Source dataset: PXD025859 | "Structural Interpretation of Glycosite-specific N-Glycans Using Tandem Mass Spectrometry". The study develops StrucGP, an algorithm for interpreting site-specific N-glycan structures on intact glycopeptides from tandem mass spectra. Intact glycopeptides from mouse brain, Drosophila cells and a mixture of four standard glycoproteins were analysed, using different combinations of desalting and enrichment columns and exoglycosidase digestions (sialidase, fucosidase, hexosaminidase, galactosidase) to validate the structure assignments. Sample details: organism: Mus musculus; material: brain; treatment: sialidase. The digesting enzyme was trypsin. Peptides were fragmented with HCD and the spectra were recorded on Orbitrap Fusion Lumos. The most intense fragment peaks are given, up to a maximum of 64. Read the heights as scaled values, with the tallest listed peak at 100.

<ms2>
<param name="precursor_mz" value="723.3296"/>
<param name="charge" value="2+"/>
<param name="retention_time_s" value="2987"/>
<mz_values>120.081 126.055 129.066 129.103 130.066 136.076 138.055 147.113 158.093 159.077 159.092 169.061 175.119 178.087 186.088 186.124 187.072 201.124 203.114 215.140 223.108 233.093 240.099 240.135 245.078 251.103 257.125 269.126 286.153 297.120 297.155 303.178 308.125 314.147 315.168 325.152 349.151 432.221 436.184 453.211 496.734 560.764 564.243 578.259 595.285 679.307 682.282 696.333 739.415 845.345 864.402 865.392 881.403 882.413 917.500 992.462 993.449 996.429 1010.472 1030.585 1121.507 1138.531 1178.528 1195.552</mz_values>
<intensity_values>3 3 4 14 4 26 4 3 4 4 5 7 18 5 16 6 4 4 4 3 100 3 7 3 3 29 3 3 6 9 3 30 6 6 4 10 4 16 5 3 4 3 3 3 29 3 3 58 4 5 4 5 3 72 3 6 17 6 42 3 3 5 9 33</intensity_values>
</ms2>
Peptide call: SYGQQWTYEQR, 99%
Molecular formula: C64H88N18O21; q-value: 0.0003; Order not shown by the fragments: S1-Y2
Fragment matches: 223.108 a2, 882.413 y6, 696.333 y5, 1010.472 y7, 1195.552 y9, 303.178 y2, 595.285 y4, 251.103 b2, 136.076 imm Y, 175.119 y1, 993.449 y7-NH3, 186.088 internal-GQ, 432.221 y3, 1178.528 y9-NH3, 314.147 internal-GQQ, 308.125 b3, 286.153 y2-NH3, 992.462 y7-H2O, 996.429 b8-H2O, 436.184 b4, 1138.531 y8, 865.392 y6-NH3, 159.092 imm W, 496.734 y7-H2O²⁺, 864.402 y6-H2O, 349.151 internal-YGQ, 158.093 y1-NH3, 679.307 y5-NH3, 1121.507 y8-NH3, 233.093 b2-H2O, 578.259 y4-NH3, 257.125 internal-QQ, 560.764 y8-H2O²⁺, 564.243 b5